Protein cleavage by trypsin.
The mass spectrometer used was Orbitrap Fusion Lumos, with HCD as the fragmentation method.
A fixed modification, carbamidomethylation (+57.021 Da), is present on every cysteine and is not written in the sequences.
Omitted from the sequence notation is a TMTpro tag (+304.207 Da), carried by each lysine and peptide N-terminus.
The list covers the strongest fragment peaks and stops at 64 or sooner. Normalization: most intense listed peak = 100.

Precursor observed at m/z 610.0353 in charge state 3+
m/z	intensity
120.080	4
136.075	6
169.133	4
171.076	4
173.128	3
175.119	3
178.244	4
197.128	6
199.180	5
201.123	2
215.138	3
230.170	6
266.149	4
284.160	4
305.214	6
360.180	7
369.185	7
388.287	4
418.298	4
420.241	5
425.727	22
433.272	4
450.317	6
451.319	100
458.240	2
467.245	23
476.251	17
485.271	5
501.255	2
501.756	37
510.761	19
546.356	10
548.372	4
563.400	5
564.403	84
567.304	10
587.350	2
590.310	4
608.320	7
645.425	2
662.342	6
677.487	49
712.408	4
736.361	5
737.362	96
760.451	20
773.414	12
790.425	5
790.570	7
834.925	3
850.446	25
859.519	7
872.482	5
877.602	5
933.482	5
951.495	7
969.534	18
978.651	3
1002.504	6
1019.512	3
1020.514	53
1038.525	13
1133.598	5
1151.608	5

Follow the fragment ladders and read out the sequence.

The precursor has m/z 610.0353 and charge 3+, which gives a neutral mass of 1827.084 Da.

For the y series, read from the C-terminus and start from water plus a proton (19.018):
y1 451.319: +432.301 = K(+304.21)
y2 564.403: +113.084 = L/I
y3 677.487: +113.084 = L/I
y4 790.570: +113.083 = L/I
y5 877.602: +87.032 = S
y6 978.651: +101.049 = T
MH+ exceeds the last y ion by 849.44, corresponding to a stretch of undetermined residues

Reading from the N-terminal end, the b series starts at a proton (1.007):
b1 420.241: +419.234 = D with the terminal +304.21
b3 608.320: +188.079 = a gap that may be G + M, or S + T (this step gives no order)
b4 737.362: +129.042 = E
b5 850.446: +113.084 = L/I
b6 951.495: +101.049 = T
b7 1038.525: +87.030 = S
b8 1151.608: +113.083 = L/I
Gap between the last b ion and the whole peptide (MH+, less water): 658.47 = a stretch of undetermined residues

That gives D<gap 188.079>ELTSLLLK; these steps do not settle the rest. L is written for L/I.

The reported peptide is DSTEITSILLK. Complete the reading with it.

ST accounts for the 188.079 gap (calc. 188.080).
The peptide's calculated mass is 1827.085 Da.

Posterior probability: 99%
Fragment annotation: 173.128 [int(SI-CO)], 197.128 [int(IT-H2O)], 201.123 [int(SI)], 215.138 [int(IT)], 305.214 [intact tag], 420.241 [b1], 451.319 [y1], 564.403 [y2], 590.310 [b3-H2O], 608.320 [b3], 677.487 [y3], 737.362 [b4], 790.570 [y4], 850.446 [b5], 877.602 [y5], 933.482 [b6-H2O], 951.495 [b6], 978.651 [y6], 1020.514 [b7-H2O], 1038.525 [b7], 1133.598 [b8-H2O], 1151.608 [b8]